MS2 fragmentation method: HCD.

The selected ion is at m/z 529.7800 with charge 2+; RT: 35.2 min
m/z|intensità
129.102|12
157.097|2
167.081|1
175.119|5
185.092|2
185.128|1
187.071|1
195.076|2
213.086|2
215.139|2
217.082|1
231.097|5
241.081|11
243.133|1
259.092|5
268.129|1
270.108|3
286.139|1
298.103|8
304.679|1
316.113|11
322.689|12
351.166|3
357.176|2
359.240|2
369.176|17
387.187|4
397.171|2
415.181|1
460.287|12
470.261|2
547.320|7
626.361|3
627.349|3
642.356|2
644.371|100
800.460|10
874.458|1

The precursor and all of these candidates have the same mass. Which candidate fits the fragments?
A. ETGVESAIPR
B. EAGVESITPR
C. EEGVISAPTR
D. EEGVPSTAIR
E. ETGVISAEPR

Option D, EEGVPSTAIR. Matches among the b and y ions: 3 for A, 2 for B, 7 for C, 10 for D and 3 for E.

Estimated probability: 0.99
Peak annotations: 175.119: y1, 359.240: y3, 460.287: y4, 547.320: y5, 644.371: y6, 322.689: y6²⁺, 800.460: y8, 259.092: b2, 316.113: b3, 415.181: b4, 626.361: y6-H2O, 627.349: y6-NH3, 241.081: b2-H2O, 298.103: b3-H2O, 397.171: b4-H2O, 231.097: a2, 387.187: a4, 129.102: int. GV-CO, 157.097: int. GV, 167.081: int. PS-H2O, 185.092: int. PS, 185.128: int. AI, 187.071: int. EG, 268.129: int. EGV-H2O, 286.139: int. EGV, 357.176: int. PSTA, 470.261: int. PSTAI